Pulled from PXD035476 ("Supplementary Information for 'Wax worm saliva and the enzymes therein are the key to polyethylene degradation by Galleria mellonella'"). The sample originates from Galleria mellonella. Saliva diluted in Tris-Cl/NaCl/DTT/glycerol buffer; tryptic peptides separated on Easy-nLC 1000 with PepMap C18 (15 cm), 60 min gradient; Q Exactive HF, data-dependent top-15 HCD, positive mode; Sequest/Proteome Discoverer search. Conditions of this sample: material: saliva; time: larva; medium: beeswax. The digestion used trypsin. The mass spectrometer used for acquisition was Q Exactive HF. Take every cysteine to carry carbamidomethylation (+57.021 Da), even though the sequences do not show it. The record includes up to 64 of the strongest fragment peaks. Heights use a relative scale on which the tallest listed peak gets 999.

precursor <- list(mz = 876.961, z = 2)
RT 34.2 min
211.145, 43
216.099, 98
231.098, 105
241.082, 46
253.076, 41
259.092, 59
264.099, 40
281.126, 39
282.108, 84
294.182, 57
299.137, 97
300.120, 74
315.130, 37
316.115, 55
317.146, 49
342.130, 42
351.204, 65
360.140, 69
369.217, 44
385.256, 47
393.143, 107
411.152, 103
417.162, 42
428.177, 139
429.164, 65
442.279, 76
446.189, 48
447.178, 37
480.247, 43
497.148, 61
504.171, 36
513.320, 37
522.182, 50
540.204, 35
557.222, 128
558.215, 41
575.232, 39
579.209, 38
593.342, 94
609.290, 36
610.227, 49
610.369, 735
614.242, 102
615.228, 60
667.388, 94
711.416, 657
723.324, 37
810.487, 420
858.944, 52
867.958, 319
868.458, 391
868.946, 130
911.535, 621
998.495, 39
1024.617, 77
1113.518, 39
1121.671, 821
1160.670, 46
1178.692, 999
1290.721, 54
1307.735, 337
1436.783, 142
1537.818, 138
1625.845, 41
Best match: QSTEEGPLTVTPAGPIR
Certainty: 99%
PTMs: none | Chemical formula: C75H125N21O27 | Calculated mass: 1751.9054 Da | Matched intensity: 83% | Backbone bonds with an ion: 13 of 16 | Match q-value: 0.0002 | Species: Galleria mellonella | Neutral mass: 1751.907 Da
Assignments:
211.145, 43 [internal-PL]
216.099, 98 [b_2]
231.098, 105 [internal-TE]
241.082, 46 [internal-EE-H2O]
253.076, 41 [unassigned]
259.092, 59 [internal-EE]
264.099, 40 [unassigned]
281.126, 39 [unassigned]
282.108, 84 [unassigned]
294.182, 57 [unassigned]
299.137, 97 [b_3-H2O]
300.120, 74 [b_3-NH3]
315.130, 37 [unassigned]
316.115, 55 [internal-EEG]
317.146, 49 [b_3]
342.130, 42 [internal-TEE-H2O]
351.204, 65 [unassigned]
360.140, 69 [internal-TEE]
369.217, 44 [internal-GPLT]
385.256, 47 [y_3]
393.143, 107 [unassigned]
411.152, 103 [unassigned]
417.162, 42 [internal-TEEG]
428.177, 139 [b_4-H2O]
429.164, 65 [b_4-NH3]
442.279, 76 [y_4]
446.189, 48 [b_4]
447.178, 37 [unassigned]
480.247, 43 [unassigned]
497.148, 61 [unassigned]
504.171, 36 [unassigned]
513.320, 37 [y_5]
522.182, 50 [unassigned]
540.204, 35 [unassigned]
557.222, 128 [b_5-H2O]
558.215, 41 [unassigned]
575.232, 39 [b_5]
579.209, 38 [unassigned]
593.342, 94 [y_6-NH3]
609.290, 36 [unassigned]
610.227, 49 [unassigned]
610.369, 735 [y_6]
614.242, 102 [b_6-H2O]
615.228, 60 [b_6-NH3]
667.388, 94 [unassigned]
711.416, 657 [y_7]
723.324, 37 [unassigned]
810.487, 420 [y_8]
858.944, 52 [unassigned]
867.958, 319 [precursor-H2O^2]
868.458, 391 [precursor-H2O^2 iso1]
868.946, 130 [unassigned]
911.535, 621 [y_9]
998.495, 39 [unassigned]
1024.617, 77 [y_10]
1113.518, 39 [unassigned]
1121.671, 821 [y_11]
1160.670, 46 [unassigned]
1178.692, 999 [y_12]
1290.721, 54 [unassigned]
1307.735, 337 [y_13]
1436.783, 142 [y_14]
1537.818, 138 [y_15]
1625.845, 41 [unassigned]